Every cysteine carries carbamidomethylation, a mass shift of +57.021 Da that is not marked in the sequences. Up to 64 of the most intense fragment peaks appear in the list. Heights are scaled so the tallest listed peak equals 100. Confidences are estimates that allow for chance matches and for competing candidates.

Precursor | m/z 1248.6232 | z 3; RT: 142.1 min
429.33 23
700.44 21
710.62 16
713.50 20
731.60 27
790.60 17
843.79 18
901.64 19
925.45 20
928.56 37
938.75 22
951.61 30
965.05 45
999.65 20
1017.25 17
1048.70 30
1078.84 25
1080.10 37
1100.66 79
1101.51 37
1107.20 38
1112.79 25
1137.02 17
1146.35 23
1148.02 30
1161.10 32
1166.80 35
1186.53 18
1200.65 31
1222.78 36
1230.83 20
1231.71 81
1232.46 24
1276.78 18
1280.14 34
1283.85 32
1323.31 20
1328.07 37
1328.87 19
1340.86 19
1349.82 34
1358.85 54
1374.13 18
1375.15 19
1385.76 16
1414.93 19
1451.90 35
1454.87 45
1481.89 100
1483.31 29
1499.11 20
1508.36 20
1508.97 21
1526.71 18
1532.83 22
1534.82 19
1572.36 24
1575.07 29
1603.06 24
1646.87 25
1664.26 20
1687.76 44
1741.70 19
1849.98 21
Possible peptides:
1. ALAQSAINFIGMGVSGGEIGALTGPSLMPGGQEEAYNK(+8) (tentative, 40%)
Neutral mass: 3742.848 Da
Fragment annotation:
429.33 23 unknown
700.44 21 unknown
710.62 16 unknown
713.50 20 unknown
731.60 27 unknown
790.60 17 unknown
843.79 18 unknown
901.64 19 unknown
925.45 20 unknown
928.56 37 b20-H2O^2 or y8-H2O
938.75 22 unknown
951.61 30 unknown
965.05 45 unknown
999.65 20 unknown
1017.25 17 unknown
1048.70 30 unknown
1078.84 25 unknown
1080.10 37 b23^2
1100.66 79 y10
1101.51 37 y10 M+1
1107.20 38 unknown
1112.79 25 unknown
1137.02 17 unknown
1146.35 23 unknown
1148.02 30 unknown
1161.10 32 unknown
1166.80 35 unknown
1186.53 18 y24^2
1200.65 31 b26^2
1222.78 36 unknown
1230.83 20 unknown
1231.71 81 y11
1232.46 24 unknown
1276.78 18 unknown
1280.14 34 unknown
1283.85 32 unknown
1323.31 20 unknown
1328.07 37 unknown
1328.87 19 unknown
1340.86 19 unknown
1349.82 34 unknown
1358.85 54 unknown
1374.13 18 unknown
1375.15 19 unknown
1385.76 16 unknown
1414.93 19 y29^2
1451.90 35 unknown
1454.87 45 unknown
1481.89 100 unknown
1483.31 29 b32-H2O^2
1499.11 20 unknown
1508.36 20 unknown
1508.97 21 unknown
1526.71 18 unknown
1532.83 22 unknown
1534.82 19 unknown
1572.36 24 unknown
1575.07 29 b17
1603.06 24 unknown
1646.87 25 unknown
1664.26 20 unknown
1687.76 44 unknown
1741.70 19 unknown
1849.98 21 unknown

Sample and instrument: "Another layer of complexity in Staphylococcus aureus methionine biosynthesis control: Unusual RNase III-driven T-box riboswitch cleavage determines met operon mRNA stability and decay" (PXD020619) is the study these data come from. Material from Staphylococcus aureus subsp. aureus str. Newman was analysed. Peptides were generated by digestion with trypsin. The experiment used CID for fragmentation. Low-resolution MS/MS; allow 0.5 m/z on fragment masses.